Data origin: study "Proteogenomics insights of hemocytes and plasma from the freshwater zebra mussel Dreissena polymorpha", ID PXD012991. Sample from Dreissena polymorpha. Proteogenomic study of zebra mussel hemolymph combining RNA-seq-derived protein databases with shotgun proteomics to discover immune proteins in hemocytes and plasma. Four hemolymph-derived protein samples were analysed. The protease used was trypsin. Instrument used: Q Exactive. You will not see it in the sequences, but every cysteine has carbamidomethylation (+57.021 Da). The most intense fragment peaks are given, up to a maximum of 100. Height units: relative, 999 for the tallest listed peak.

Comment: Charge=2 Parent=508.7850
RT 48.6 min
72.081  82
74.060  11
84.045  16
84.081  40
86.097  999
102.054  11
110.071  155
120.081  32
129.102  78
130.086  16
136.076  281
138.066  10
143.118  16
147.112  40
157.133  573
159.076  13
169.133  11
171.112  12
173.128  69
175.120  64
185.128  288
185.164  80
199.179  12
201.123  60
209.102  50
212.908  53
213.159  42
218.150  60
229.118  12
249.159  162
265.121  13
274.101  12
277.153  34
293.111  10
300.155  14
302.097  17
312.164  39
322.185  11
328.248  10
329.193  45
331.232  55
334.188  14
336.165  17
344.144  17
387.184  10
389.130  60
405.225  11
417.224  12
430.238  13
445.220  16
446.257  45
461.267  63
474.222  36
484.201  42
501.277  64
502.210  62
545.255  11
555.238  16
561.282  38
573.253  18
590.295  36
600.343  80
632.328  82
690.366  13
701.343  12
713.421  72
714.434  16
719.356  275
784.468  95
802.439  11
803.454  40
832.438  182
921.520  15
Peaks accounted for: Imm-K-NH3 84.081, Imm-L/I 86.097, y1-H2O 129.102, y1-NH3 130.086, y1 147.112, a2 157.133, SA internal 159.076, b2 185.128, y2-NH3 201.123, y2 218.150, DL internal 229.118, SAD internal 274.101, DLA internal 300.155, ADD internal 302.097, y3 331.232, DDL internal 344.144, ISAD internal 387.184, SADD internal 389.130, y4 446.257, y5 561.282, y6 632.328, y7-H2O 701.343, y7 719.356, y8 832.438
Top candidate: AIISADDLAK
Confidence in the match: very high
Could also be: nothing close
Chemical formula: C44H77N11O16
Calculated monoisotopic mass: 1015.5550 Da
Mass error: +0.5 ppm
Share of listed intensity explained: 59%
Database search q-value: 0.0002
Looks chimeric with: LYEPVHAIVATPGR [z=3] - y1 175.120, b2 277.153, y3 329.193, y4 430.238, y5 501.277, y6 600.343, y8 784.468, y9 921.520